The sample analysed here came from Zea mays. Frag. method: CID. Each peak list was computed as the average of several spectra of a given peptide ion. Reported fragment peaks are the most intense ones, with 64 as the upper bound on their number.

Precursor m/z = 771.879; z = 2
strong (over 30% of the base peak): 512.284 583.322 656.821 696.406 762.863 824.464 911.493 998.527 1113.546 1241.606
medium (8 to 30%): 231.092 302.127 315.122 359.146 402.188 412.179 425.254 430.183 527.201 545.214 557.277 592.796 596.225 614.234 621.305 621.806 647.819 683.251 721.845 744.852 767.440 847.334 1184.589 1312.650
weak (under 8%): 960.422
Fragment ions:
- b2, 231.092
- b3, 302.127
- int(AGAD), 315.122
- b4, 359.146
- a5, 402.188
- b5-H2O, 412.179
- y3, 425.254
- b5, 430.183
- y4, 512.284
- b6-H2O, 527.201
- b6, 545.214
- y11 2+, 557.277
- y5, 583.322
- y12 2+, 592.796
- b7-H2O, 614.234
- y13 2+, 621.305
- y13 2+ M+1, 621.806
- y14-H2O 2+, 647.819
- y14 2+, 656.821
- y6, 696.406
- precursor-H2O 2+, 762.863
- y7, 767.440
- y8, 824.464
- b10, 847.334
- y9, 911.493
- b11, 960.422
- y10, 998.527
- y11, 1113.546
- y12, 1184.589
- y13, 1241.606
- y14, 1312.650
Peptide call: TEAGADSSGALASHLR (confidence 0.99)
PTMs: none
Chemical formula: C62H103N21O25